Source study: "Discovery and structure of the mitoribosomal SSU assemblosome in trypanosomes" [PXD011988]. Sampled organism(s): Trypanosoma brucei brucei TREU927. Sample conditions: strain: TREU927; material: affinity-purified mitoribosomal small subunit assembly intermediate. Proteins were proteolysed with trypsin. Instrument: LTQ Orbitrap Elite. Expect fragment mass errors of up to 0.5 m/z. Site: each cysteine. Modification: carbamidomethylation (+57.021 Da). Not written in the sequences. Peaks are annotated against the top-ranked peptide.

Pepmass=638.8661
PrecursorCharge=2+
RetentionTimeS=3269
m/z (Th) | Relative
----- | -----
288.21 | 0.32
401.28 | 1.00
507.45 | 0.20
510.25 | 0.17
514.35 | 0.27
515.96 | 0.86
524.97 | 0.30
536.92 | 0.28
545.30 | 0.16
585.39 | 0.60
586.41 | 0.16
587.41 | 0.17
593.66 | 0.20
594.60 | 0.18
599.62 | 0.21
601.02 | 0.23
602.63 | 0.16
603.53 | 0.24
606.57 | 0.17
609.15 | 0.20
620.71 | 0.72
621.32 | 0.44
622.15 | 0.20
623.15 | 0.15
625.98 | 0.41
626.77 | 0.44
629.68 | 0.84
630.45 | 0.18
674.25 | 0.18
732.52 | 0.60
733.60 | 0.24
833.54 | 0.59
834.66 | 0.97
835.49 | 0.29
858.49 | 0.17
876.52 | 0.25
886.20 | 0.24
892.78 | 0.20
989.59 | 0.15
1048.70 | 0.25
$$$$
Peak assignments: {"y2 or a3": 288.21, "y3": 401.28, "y4": 514.35, "y9++": 524.97, "b5": 545.30, "y5": 585.39, "y5 iso1": 586.41, "prec-H2O++": 629.68, "b6-H2O": 674.25, "y6": 732.52, "y6 iso1": 733.60, "y7": 833.54, "b8-H2O": 858.49, "b8": 876.52, "b9": 989.59, "y9": 1048.70}
Best candidate: LDSQTFAIILR, probability 0.99
Calculated monoisotopic mass: 1275.7187 Da; Mass error: -0.8 ppm; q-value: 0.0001; Neutral mass: 1275.718 Da